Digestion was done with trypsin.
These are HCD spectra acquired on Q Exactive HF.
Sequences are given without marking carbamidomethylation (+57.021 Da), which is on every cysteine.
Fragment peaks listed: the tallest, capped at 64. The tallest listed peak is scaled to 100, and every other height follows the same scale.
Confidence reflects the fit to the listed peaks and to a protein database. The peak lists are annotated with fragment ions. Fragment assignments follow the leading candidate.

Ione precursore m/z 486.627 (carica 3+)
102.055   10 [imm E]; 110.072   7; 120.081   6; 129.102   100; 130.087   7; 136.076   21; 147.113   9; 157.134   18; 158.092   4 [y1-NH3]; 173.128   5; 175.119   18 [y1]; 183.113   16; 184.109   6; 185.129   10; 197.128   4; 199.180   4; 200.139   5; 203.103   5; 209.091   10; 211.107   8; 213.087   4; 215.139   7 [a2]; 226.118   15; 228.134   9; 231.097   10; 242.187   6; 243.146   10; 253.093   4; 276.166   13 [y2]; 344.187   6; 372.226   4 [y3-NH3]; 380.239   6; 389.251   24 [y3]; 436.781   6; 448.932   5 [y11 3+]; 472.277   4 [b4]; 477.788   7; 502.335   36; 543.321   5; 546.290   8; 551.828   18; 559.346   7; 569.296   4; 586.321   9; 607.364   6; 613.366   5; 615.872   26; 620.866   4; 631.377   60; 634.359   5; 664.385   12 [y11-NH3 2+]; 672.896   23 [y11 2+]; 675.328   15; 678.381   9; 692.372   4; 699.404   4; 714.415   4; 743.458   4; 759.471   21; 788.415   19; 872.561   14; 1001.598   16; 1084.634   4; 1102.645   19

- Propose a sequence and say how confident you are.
  LEKTEIINKLTR
Posterior probability: 99%